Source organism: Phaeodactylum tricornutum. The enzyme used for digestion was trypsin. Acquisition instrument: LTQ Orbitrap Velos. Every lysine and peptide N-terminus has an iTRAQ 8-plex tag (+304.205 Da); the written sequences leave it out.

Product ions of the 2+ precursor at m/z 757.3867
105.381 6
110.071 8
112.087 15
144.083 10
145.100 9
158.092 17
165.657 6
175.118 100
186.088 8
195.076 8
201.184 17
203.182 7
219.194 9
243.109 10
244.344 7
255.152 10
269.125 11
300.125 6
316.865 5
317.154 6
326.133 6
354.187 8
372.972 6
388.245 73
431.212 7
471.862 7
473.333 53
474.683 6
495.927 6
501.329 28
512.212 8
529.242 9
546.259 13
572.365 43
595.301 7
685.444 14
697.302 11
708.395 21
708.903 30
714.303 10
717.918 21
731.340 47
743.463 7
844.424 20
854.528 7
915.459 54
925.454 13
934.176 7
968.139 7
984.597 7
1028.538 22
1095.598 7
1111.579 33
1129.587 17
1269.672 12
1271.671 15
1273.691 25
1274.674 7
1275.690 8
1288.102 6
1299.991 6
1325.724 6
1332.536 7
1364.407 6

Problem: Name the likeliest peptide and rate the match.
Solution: T[Phospho]IAIGQNQER, confident, 99%

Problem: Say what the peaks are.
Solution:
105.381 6 unassigned
110.071 8 unassigned
112.087 15 R-NH3 immonium
144.083 10 unassigned
145.100 9 unassigned
158.092 17 y(1)-NH3
165.657 6 unassigned
175.118 100 y(1)
186.088 8 GQ internal
195.076 8 unassigned
201.184 17 unassigned
203.182 7 unassigned
219.194 9 unassigned
243.109 10 QN internal
244.344 7 unassigned
255.152 10 unassigned
269.125 11 unassigned
300.125 6 unassigned
316.865 5 unassigned
317.154 6 unassigned
326.133 6 unassigned
354.187 8 unassigned
372.972 6 unassigned
388.245 73 unassigned
431.212 7 unassigned
471.862 7 unassigned
473.333 53 unassigned
474.683 6 unassigned
495.927 6 unassigned
501.329 28 b(2)-H3PO4
512.212 8 unassigned
529.242 9 unassigned
546.259 13 y(4)
572.365 43 b(3)-H3PO4
595.301 7 unassigned
685.444 14 b(4)-H3PO4
697.302 11 unassigned
708.395 21 prec-H3PO4++
708.903 30 prec-H3PO4++ iso1
714.303 10 unassigned
717.918 21 unassigned
731.340 47 y(6)
743.463 7 unassigned
844.424 20 y(7)
854.528 7 unassigned
915.459 54 y(8)
925.454 13 unassigned
934.176 7 unassigned
968.139 7 unassigned
984.597 7 unassigned
1028.538 22 y(9)
1095.598 7 unassigned
1111.579 33 unassigned
1129.587 17 unassigned
1269.672 12 unassigned
1271.671 15 unassigned
1273.691 25 unassigned
1274.674 7 unassigned
1275.690 8 unassigned
1288.102 6 unassigned
1299.991 6 unassigned
1325.724 6 unassigned
1332.536 7 unassigned
1364.407 6 unassigned

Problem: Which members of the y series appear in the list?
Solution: y1, y4, y6, y7, y8 and y9.

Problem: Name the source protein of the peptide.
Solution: Photosystem II D2 protein (psbD, A0T097), residues 2 to 11.

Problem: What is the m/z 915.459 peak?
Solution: The peak at m/z 915.459 comes from y(8), that is, the last 8 residues (AIGQNQER), charge 1+.